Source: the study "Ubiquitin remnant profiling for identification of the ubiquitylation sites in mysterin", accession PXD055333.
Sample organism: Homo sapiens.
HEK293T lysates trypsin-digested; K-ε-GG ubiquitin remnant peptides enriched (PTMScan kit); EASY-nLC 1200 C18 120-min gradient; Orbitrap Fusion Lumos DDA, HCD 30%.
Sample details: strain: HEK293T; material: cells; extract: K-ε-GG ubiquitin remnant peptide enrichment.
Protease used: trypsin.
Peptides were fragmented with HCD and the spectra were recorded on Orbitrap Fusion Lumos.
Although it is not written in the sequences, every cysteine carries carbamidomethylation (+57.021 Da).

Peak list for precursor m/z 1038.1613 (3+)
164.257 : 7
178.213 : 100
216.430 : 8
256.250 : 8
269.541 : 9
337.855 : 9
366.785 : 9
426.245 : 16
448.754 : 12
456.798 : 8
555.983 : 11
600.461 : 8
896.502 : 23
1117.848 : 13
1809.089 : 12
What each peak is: 426.25 y4, 896.50 y8, 448.75 y8^2
Proposed sequence: WSPAYSFSSDSPLDSSPK(+114.04)YPPLYPPGR 60%